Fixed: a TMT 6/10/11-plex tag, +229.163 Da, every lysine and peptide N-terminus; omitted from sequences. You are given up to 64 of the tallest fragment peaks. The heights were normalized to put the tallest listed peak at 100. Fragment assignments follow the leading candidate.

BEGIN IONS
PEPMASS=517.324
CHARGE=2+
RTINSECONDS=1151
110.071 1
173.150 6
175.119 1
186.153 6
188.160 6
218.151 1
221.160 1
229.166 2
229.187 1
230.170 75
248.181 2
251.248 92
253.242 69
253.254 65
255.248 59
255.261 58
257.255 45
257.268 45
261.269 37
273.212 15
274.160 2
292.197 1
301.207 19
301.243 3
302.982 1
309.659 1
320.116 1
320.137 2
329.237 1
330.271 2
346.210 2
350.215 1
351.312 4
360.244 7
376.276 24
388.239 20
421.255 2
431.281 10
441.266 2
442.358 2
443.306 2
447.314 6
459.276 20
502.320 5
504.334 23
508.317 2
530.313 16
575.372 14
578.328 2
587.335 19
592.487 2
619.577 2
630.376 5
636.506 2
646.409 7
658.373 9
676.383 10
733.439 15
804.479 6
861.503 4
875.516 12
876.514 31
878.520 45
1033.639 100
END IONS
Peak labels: y1 +K at 376.276, y2 +A at 447.314, y3 +G at 504.334, y4 +A at 575.372, y5 +A at 646.409, y6 +S at 733.439, b1 +A at 301.207, b2 +S at 388.239, b3 +A at 459.276, b4 +A at 530.313, b5 +G at 587.335, b6 +A at 658.373, b3-H2O at 441.266, a1 at 273.212, a2 at 360.244, a3 at 431.281, a4 at 502.320, a6 at 630.376, parent-H2O^2 at 508.317, parent at 1033.639, tag ion at 230.170
Interpretation: ASAAGAK (0.99)
Mods: only the fixed ones; Chemical formula: C39[13C]8H82N10[15N]2O13; Theoretical neutral mass: 1032.6333 Da; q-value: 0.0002; From protein: 60S ribosomal protein L22B (KIW84_030554, A0A9D4XTF6); Position in protein: 4-10; Organism: Pisum sativum; Measured neutral mass: 1032.633 Da; Order not fixed by the main ion series: none

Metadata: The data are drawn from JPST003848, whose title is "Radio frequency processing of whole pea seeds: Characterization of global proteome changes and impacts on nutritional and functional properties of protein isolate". Sample organism: Lathyrus oleraceus subsp. oleraceus. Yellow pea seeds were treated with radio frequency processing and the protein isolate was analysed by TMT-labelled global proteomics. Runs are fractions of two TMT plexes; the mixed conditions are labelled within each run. Recorded for this sample: material: seed protein isolate. Protease for the digest: trypsin. The spectra were recorded on Q Exactive.